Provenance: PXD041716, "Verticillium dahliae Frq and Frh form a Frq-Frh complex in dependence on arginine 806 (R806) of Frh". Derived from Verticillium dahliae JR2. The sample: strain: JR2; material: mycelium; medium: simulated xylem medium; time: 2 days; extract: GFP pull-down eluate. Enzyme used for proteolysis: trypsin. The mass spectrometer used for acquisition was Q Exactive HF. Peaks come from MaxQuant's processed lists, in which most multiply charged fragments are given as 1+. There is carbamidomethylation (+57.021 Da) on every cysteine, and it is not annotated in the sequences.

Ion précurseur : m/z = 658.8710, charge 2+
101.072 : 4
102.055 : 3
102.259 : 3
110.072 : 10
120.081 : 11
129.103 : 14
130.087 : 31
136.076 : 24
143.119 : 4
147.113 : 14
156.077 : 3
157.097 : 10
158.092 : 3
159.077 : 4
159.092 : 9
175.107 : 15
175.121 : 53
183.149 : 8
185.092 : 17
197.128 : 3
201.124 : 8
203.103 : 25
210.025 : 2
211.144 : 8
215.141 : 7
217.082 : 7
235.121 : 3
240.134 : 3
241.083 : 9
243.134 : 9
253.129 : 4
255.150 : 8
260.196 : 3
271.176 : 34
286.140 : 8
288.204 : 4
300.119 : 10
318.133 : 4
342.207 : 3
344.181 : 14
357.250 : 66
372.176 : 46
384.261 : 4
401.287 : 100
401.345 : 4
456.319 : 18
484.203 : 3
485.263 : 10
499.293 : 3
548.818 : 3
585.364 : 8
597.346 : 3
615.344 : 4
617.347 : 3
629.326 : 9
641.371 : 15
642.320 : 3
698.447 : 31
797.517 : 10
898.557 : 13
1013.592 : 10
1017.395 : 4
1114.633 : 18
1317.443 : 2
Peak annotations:
147.113: y1+ +K
260.196: y2+ +I
357.250: y3+ +P
456.319: y4+ +V
585.364: y5+ +E
698.447: y6+ +L
797.517: y7+ +V
898.557: y8+ +T
1013.592: y9+ +D
1114.633: y10+ +T
203.103: b2+ +TT
129.103: y1-H2O+
130.087: y1-NH3+
548.818: y10-H2O++
185.092: b2-H2O+
286.140: b3-H2O+
175.107: a2+
102.055: Imm-E
Leading candidate: TTTDTVLEVPIK
Confidence: firm
Other possibilities: none close
PTMs: none
Chemical formula: C58H101N13O21
Precursor error: +3.0 ppm
Share of listed intensity explained: 38%
Bond coverage: 10 of 11
Residues the ladder does not order: none